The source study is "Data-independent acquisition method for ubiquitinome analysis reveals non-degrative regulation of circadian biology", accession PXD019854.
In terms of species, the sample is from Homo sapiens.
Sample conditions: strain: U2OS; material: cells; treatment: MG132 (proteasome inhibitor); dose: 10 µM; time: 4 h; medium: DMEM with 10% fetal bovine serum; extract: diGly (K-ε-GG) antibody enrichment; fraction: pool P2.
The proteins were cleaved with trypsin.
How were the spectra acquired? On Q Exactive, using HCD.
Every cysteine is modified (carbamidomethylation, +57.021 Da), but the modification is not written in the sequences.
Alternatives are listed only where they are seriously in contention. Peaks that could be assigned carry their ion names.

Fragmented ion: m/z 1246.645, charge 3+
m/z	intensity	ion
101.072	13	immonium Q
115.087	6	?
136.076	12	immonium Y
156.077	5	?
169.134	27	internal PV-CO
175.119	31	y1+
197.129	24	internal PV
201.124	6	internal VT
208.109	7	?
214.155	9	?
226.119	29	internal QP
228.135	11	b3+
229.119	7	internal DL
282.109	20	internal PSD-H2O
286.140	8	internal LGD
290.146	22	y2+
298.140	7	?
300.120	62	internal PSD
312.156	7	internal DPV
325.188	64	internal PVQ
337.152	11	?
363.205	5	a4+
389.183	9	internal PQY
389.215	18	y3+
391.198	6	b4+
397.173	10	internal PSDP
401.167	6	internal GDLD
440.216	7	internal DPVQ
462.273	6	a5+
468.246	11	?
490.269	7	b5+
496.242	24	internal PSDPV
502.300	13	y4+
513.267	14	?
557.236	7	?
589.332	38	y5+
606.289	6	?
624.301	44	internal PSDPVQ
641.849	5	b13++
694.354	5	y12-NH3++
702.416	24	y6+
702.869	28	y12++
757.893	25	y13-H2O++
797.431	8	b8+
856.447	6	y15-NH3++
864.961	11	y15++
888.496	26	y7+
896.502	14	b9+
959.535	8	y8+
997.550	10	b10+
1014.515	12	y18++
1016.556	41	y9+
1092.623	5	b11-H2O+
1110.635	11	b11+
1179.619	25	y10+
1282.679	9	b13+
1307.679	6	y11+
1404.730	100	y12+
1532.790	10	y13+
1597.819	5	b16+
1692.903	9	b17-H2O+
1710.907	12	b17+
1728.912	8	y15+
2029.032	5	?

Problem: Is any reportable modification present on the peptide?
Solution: Modifications to report: none.

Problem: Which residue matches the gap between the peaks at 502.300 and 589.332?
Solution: The gap comes to 87.032. The residue that fits is serine (S), residue mass 87.032.

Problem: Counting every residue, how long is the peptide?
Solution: Peptide length = 35 residues.

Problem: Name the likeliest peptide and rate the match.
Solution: GGLYVLGHVTLGDLDSLPSDPVQPQYGAWLSLVDR (almost certain)

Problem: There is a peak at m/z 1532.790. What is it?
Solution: m/z 1532.790 is due to y13+, that is, the last 13 residues (QPQYGAWLSLVDR), charge 1+.

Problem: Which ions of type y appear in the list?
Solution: y1, y2, y3, y4, y5, y6, y7, y8, y9, y10, y11, y12, y13, y15 and y18.

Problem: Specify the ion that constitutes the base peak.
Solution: The peak at m/z 1404.730 is assigned to y12+, which represents the last 12 residues (PQYGAWLSLVDR), charge 1+.